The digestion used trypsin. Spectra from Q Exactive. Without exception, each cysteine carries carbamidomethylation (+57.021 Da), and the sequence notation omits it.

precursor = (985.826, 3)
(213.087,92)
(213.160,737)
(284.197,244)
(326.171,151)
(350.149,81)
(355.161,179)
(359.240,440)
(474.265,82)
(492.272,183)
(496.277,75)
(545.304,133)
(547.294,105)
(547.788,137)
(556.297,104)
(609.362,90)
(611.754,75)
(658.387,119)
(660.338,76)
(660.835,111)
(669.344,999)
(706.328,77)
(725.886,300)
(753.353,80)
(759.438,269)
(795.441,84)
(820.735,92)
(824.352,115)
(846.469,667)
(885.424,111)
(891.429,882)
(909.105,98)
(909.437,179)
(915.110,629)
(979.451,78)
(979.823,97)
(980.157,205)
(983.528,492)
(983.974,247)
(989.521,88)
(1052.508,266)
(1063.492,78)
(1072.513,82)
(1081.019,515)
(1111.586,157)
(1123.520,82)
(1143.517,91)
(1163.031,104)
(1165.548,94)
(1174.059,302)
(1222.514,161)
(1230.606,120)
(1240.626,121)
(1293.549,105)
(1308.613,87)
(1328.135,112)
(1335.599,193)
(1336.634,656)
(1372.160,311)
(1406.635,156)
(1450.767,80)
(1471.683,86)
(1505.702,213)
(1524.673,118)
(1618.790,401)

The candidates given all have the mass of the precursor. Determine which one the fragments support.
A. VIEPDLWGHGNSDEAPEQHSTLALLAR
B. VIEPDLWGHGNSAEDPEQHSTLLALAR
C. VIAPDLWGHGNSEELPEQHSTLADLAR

C; VIAPDLWGHGNSEELPEQHSTLADLAR. Counting the matched b and y ions gives 3 for A, 7 for B and 30 for C.

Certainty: 99%
Peaks accounted for:
213.09: int. PD
213.16: b2+
284.20: b3+
326.17: int. PDL
355.16: int. PEQ
359.24: y3+
474.27: y4+
492.27: y9++
496.28: b5+
545.30: y5+
547.29: y10-H2O++
547.79: y10-NH3++
556.30: y10++
609.36: b6+
658.39: y6+
660.34: y12-H2O++
660.84: y12-NH3++
669.34: y12++
706.33: int. PDLWGH
725.89: y13++
753.35: b14++
759.44: y7+
795.44: b7+
846.47: y8+
891.43: y24+++
915.11: y25+++
979.82: parent-H2O+++
980.16: parent-NH3+++
983.53: y9+
983.97: y18++
989.52: b9+
1052.51: y19++
1072.51: y20-NH3++
1081.02: y20++
1111.59: y10+
1165.55: y21-NH3++
1174.06: y21++
1230.61: y22++
1240.63: y11+
1328.14: y24-NH3++
1336.63: y24++
1372.16: y25++
1450.77: y13+
1505.70: b14+
1618.79: b15+